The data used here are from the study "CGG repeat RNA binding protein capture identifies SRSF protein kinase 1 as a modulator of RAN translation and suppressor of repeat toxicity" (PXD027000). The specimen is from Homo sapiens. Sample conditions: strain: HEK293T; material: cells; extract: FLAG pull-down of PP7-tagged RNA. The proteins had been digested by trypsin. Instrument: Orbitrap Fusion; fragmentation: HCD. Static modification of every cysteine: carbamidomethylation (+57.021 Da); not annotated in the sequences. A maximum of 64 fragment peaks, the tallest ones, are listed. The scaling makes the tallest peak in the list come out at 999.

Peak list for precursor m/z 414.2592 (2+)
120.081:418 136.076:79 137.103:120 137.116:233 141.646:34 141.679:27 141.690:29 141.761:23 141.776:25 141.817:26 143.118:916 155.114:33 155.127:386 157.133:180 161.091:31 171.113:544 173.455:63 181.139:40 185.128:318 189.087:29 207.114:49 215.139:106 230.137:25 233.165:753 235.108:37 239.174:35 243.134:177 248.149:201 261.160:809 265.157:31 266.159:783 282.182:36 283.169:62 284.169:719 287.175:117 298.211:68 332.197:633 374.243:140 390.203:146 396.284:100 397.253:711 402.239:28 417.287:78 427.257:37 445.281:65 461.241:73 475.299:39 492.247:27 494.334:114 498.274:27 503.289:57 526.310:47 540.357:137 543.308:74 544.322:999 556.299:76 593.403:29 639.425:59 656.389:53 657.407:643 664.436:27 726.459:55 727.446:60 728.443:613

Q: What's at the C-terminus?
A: Lysine, written K.

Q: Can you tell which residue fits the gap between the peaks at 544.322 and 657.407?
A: A gap of 113.085 fits leucine or isoleucine (L/I), residue mass 113.084.

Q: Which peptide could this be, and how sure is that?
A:
1. VAIFIEK[Label:13C(6)15N(2)]: very high, 99%

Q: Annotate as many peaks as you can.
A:
mz,ion
120.081,Imm-F
137.116,y1-H2O
143.118,a2
155.127,y1
157.133,int(AI-CO)
171.113,b2
185.128,int(AI)
215.139,int(IE-CO)
233.165,int(IF-CO)
243.134,int(IE)
261.160,int(IF)
266.159,y2-H2O
284.169,y2
332.197,int(AIF)
374.243,int(IFI)
390.203,int(FIE)
397.253,y3
445.281,int(AIFI)
503.289,int(IFIE)
526.310,y4-H2O
544.322,y4
657.407,y5
728.443,y6

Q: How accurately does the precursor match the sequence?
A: That is an error of -0.7 ppm, since the calculated m/z is 414.2595.